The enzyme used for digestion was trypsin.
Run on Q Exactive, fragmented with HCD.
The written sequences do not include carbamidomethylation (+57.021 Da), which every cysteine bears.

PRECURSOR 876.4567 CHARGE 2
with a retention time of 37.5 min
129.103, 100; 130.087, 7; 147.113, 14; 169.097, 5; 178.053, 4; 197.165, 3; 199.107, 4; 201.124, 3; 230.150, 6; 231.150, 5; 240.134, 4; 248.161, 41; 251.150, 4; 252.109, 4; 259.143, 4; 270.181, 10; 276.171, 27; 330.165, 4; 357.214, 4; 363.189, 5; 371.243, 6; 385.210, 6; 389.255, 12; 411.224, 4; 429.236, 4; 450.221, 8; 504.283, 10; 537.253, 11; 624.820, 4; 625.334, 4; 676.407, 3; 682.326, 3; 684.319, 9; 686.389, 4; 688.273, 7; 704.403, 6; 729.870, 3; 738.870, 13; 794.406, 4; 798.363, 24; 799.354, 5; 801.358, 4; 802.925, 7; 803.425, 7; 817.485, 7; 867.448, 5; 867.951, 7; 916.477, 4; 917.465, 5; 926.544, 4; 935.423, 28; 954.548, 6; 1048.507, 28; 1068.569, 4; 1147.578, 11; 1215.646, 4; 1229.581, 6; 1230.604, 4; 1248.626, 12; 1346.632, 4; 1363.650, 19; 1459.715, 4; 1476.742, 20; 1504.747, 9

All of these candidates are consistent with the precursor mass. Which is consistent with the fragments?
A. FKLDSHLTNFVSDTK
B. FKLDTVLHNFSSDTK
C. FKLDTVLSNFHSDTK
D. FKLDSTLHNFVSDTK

Answer: B
In terms of matched b and y ions, the counts are 15 for A, 25 for B, 20 for C and 15 for D.

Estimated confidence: secure, 99%
Assigned peaks:
129.103: y1-H2O
130.087: y1-NH3
147.113: y1
201.124: TV internal
230.150: y2-H2O
248.161: y2
251.150: LH internal
252.109: HN internal
259.143: b2-NH3
276.171: b2
330.165: LDT internal
357.214: KLD internal
363.189: y3
371.243: b3-H2O
389.255: b3
429.236: LDTV internal
450.221: y4
504.283: b4
537.253: y5
624.820: y11^2
676.407: a6
682.326: y12^2
684.319: y6
686.389: b6-H2O
704.403: b6
729.870: y13-H2O^2
738.870: y13^2
798.363: y7
802.925: y14^2
803.425: y14^2 isotope
817.485: b7
867.448: prec-H2O^2
867.951: prec-H2O^2 isotope
926.544: a8
935.423: y8
954.548: b8
1048.507: y9
1147.578: y10
1215.646: b10
1230.604: y11-H2O
1248.626: y11
1346.632: y12-NH3
1363.650: y12
1459.715: y13-NH3
1476.742: y13
1504.747: b13